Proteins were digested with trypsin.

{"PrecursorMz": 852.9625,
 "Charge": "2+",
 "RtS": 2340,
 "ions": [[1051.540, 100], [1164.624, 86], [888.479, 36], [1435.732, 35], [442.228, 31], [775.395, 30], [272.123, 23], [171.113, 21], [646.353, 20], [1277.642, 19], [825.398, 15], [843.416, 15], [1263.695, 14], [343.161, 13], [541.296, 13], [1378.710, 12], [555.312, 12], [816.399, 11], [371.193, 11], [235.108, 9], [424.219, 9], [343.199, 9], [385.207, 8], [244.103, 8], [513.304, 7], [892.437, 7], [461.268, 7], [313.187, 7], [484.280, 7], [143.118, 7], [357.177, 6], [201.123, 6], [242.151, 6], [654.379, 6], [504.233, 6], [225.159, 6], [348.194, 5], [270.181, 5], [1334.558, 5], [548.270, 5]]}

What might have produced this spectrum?
VAVGDVIYIEANSGAVK (0.99)

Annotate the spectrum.
a2	143.12
b2	171.11
b3	270.18
internal VGD	272.12
internal AVGD	343.16
internal VGDV	371.19
internal GDVI	385.21
b5-H2O	424.22
b5	442.23
y5	461.27
a6	513.30
b6	541.30
y7	646.35
b7	654.38
y8	775.40
y9	888.48
y10	1051.54
y11	1164.62
y12	1263.70
y13	1378.71
y14	1435.73